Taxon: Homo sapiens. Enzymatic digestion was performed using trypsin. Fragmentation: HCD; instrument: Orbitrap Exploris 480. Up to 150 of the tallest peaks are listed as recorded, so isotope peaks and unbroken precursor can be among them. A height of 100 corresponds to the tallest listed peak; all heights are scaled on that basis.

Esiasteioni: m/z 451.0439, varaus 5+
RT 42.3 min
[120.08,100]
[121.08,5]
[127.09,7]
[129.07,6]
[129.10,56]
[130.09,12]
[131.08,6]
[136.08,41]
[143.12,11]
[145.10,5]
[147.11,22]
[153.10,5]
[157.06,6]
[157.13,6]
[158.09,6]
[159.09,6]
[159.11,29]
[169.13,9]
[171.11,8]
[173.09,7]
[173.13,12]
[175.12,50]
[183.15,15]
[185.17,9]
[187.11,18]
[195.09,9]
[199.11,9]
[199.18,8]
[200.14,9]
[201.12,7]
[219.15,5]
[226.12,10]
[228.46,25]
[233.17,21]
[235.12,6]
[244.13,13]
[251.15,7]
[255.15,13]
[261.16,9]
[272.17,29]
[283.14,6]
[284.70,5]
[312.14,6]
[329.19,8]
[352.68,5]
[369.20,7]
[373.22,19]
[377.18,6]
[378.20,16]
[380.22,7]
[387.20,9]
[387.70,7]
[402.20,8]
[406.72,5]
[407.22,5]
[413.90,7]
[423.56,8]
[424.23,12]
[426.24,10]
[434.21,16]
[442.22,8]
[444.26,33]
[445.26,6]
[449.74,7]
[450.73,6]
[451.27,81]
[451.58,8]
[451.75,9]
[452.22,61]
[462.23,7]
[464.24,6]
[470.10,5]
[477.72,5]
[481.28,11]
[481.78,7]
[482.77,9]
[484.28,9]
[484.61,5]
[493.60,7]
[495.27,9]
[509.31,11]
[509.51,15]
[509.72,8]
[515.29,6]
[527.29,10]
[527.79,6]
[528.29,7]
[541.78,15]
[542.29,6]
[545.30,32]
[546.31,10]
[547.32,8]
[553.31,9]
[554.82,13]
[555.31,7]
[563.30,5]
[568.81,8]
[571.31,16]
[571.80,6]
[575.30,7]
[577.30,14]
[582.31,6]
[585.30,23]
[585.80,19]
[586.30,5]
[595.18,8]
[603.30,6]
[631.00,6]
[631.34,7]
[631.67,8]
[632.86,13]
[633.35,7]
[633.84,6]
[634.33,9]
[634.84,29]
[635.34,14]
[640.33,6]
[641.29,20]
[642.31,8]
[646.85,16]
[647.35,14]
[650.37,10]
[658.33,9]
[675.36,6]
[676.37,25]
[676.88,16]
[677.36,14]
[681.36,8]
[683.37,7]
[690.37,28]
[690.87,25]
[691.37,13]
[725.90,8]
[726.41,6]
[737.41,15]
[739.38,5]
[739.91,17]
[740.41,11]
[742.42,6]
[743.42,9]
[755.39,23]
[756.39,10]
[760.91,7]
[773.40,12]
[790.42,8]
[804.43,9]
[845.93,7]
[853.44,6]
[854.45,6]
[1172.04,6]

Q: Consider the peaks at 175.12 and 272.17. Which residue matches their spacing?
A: The distance between the peaks is 97.05, which fits the residue mass of proline (P), 97.05.

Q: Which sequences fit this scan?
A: VSGVFPRPHGPHPLPMTATPR
Conf.: firm, 99%

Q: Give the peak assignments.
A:
ion	m/z
imm. F	120.08
imm. F 13C	121.08
y(1)-NH3	158.09
a(2)	159.11
y(1)	175.12
b(2)	187.11
b(3)-H2O	226.12
b(3)	244.13
y(2)-NH3	255.15
y(2)	272.17
y(3)	373.22
y(7)-H2O²⁺	378.20
y(7)²⁺	387.20
b(12)³⁺	423.56
y(4)-H2O	426.24
y(4)	444.26
y(4) 13C	445.26
b(14)³⁺	493.60
y(5)-H2O	527.29
y(5)	545.30
y(5) 13C	546.31
b(12)²⁺	634.84
b(12)²⁺ 13C	635.34
y(6)-H2O	658.33
b(13)²⁺	683.37
b(14)²⁺	739.91
b(14)²⁺ 13C	740.41
b(7)	743.42
y(7)-H2O	755.39
y(7)-H2O 13C	756.39
y(7)	773.40